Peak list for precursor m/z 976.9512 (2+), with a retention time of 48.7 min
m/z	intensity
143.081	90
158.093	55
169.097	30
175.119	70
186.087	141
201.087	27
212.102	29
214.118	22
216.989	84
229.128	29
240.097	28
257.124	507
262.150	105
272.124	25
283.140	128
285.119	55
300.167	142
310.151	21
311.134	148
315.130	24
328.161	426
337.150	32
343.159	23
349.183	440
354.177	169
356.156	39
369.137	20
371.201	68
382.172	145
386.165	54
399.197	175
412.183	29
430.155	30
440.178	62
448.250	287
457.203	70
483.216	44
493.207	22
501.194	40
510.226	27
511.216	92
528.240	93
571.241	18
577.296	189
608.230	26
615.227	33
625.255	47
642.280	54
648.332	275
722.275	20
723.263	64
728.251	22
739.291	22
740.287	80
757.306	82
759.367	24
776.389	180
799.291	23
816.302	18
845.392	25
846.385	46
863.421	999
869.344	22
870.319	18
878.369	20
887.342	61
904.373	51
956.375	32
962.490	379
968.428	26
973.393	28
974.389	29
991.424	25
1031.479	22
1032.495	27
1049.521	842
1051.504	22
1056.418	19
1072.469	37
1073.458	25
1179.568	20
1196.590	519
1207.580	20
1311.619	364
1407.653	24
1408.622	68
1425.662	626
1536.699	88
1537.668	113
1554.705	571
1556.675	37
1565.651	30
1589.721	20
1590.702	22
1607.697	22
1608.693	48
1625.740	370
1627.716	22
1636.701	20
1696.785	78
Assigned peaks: 143.081 [b2]; 158.093 [y1-NH3]; 175.119 [y1]; 186.087 [internal AN]; 201.087 [internal AE]; 229.128 [a3]; 240.097 [b3-NH3]; 257.124 [b3]; 262.150 [y2]; 272.124 [internal AAE]; 300.167 [a4]; 310.151 [b4-H2O]; 311.134 [b4-NH3]; 315.130 [internal AEN]; 328.161 [b4]; 349.183 [y3]; 371.201 [a5]; 382.172 [b5-NH3]; 386.165 [internal NAAE]; 399.197 [b5]; 430.155 [internal AEND]; 448.250 [y4]; 510.226 [b6-H2O]; 511.216 [b6-NH3]; 528.240 [b6]; 577.296 [y5]; 625.255 [b7-NH3]; 642.280 [b7]; 648.332 [y6]; 740.287 [b8-NH3]; 757.306 [b8]; 759.367 [y7-NH3]; 776.389 [y7]; 846.385 [y8-NH3]; 863.421 [y8]; 904.373 [b9]; 962.490 [y9]; 968.428 [precursor-NH3 2+]; 973.393 [b10-H2O]; 974.389 [b10-NH3]; 1032.495 [y10-NH3]; 1049.521 [y10]; 1072.469 [b11-H2O]; 1073.458 [b11-NH3]; 1179.568 [y11-NH3]; 1196.590 [y11]; 1311.619 [y12]; 1407.653 [y13-H2O]; 1408.622 [y13-NH3]; 1425.662 [y13]; 1536.699 [y14-H2O]; 1537.668 [y14-NH3]; 1554.705 [y14]; 1625.740 [y15]; 1696.785 [y16]
Top candidate: AANAAENDFSVSQAEVSSR
Posterior probability: 99%
Modifications: none; Molecular formula: C79H125N25O33; Precursor mass error: +0.4 ppm; Intensity explained: 85%; Bonds covered: 17 of 18; Observed mass: 1951.888 Da

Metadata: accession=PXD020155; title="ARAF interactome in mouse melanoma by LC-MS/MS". Sampled organism(s): Mus musculus. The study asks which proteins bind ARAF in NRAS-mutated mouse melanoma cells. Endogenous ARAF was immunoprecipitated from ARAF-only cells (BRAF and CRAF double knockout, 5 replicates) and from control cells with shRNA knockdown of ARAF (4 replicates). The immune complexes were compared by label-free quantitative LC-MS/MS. The sample: strain: NRAS-mutated mouse melanoma cells; material: cultured melanoma cells; medium: HAM F-12 with 10% fetal bovine serum; extract: anti-ARAF immunoprecipitation, on-bead tryptic digest. Cleavage enzyme: trypsin. Measured on Q Exactive HF-X (HCD).